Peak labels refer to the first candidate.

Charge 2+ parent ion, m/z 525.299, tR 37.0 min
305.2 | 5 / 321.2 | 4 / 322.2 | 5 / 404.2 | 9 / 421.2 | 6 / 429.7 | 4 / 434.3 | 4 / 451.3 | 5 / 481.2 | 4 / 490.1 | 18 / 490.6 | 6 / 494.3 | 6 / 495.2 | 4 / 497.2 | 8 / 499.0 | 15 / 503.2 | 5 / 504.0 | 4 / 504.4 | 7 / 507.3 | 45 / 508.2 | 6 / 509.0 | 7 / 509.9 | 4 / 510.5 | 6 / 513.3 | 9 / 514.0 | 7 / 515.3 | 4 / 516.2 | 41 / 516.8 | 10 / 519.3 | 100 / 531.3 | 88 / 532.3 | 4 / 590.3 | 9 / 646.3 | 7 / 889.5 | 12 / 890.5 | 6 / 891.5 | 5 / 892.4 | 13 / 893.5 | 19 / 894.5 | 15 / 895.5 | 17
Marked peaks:
mz,ion
531.3,y5
646.3,y6 +D
404.2,b1 +(tmtpro)-V
519.3,b2 +D
590.3,b3 +A
513.3,y5-H2O
516.2,parent-H2O^2
532.3,y5 M+1
Peptide call: (tmtpro)-VDAPSTR (confidence 70%)

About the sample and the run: The sample derives from Streptomyces formicae. The sample: material: whole-cell biomass; medium: SFM agar; time: 5 days growth. The sample was digested using trypsin. The mass spectrometer used was Orbitrap Eclipse, with CID as the fragmentation method. The fragment scans are low resolution (about ±0.5 m/z).